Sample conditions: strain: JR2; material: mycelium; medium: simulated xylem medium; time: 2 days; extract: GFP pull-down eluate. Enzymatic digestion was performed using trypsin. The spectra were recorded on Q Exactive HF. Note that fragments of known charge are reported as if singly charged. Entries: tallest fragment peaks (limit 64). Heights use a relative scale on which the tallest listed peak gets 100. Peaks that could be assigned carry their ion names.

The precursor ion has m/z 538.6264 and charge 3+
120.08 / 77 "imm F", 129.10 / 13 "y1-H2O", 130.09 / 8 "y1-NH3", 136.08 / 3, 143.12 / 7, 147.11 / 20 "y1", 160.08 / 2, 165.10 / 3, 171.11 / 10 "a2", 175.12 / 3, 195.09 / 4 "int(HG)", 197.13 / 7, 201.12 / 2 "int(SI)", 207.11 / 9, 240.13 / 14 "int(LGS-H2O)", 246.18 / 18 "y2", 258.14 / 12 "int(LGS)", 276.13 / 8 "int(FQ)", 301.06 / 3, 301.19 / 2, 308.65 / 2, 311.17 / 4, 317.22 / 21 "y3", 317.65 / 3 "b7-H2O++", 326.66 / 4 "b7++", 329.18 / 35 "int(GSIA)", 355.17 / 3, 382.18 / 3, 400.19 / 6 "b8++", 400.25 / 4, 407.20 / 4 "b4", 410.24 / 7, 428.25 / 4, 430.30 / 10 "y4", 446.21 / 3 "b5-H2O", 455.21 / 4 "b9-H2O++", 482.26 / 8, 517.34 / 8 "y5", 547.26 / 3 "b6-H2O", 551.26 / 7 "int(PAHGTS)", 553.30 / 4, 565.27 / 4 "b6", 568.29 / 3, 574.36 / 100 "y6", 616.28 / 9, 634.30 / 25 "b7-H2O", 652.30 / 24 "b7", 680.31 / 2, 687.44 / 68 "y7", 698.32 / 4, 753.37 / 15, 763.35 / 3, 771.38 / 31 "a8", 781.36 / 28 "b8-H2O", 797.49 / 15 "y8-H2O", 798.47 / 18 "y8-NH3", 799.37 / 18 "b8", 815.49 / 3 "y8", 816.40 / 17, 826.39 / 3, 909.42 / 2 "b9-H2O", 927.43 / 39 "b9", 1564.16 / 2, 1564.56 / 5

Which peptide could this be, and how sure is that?
TPAHGTSFQLGSIAVK (prob. 99%)

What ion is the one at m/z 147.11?
That peak, m/z 147.11, is y1: the last residue (K), charge 1+.